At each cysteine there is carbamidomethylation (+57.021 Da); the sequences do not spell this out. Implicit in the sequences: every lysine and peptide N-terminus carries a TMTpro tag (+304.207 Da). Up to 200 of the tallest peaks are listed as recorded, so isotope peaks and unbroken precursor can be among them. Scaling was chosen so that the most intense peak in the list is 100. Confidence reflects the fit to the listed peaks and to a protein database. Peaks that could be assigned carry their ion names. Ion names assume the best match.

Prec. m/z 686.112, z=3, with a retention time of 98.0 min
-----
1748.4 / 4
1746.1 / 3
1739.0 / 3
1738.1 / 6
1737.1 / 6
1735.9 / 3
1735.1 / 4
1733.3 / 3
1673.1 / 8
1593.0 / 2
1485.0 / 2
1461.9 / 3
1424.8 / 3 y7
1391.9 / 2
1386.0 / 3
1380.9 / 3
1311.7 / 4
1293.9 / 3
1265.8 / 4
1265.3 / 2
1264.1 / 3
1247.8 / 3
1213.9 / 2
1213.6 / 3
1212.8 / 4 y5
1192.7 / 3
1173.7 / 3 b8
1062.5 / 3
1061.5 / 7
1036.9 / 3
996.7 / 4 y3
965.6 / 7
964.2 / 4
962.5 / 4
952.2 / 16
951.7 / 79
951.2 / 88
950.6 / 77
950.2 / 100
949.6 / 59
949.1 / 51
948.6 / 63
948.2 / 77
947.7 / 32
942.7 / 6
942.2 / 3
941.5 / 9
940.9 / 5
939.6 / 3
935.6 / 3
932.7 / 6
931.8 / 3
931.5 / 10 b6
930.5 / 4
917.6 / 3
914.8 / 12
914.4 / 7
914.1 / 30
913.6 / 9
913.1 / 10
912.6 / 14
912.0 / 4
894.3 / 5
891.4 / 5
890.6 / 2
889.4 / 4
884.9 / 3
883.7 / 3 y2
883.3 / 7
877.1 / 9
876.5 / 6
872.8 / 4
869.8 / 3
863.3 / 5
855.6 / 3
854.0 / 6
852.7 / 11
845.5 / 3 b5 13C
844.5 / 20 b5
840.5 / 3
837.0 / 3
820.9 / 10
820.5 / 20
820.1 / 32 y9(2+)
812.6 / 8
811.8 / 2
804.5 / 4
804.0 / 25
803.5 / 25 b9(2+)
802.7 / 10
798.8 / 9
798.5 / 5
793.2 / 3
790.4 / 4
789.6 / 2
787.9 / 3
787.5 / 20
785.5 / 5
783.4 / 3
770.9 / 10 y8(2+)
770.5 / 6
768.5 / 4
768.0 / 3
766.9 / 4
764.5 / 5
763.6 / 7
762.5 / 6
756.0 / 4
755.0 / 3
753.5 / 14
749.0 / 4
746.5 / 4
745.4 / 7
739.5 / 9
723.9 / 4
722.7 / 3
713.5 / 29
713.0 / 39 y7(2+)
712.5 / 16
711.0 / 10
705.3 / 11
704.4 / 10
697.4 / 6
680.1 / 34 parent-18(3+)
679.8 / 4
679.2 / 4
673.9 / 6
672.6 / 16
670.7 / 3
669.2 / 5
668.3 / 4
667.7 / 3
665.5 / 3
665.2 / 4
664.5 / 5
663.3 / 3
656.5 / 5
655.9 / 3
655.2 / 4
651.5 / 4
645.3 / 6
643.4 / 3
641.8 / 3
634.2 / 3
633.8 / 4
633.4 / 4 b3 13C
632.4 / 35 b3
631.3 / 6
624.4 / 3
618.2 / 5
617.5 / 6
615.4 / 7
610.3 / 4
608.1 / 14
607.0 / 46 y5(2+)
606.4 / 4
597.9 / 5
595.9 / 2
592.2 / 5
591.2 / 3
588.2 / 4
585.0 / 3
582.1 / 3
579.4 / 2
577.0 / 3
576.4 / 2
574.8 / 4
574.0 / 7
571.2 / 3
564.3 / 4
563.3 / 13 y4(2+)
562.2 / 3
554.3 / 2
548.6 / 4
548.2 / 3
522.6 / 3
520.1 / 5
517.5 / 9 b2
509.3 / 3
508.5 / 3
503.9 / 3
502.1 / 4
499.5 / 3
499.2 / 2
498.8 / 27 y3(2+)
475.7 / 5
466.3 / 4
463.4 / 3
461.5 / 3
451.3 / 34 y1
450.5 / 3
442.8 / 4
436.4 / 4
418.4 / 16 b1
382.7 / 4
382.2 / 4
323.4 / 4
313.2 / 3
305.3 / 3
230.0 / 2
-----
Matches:
- IVDLVSELKK, probability 0.99
Mods: only the fixed ones
Intensity explained: 20%
Cleavages seen: 8 of 9
Observed mass: 2055.314 Da
Order not fixed by the main ion series: L4-V5

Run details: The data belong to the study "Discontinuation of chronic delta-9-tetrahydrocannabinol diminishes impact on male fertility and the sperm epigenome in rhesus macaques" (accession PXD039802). Source species: Macaca mulatta. Sample details: run type: fraction series; material: seminal fluid; mixed conditions: pre-THC, moderate THC, heavy THC and post-discontinuation samples plus pooled reference. Digestion: trypsin. Mass spectrometer used: Orbitrap Fusion. Expect fragment mass errors of up to 0.5 m/z.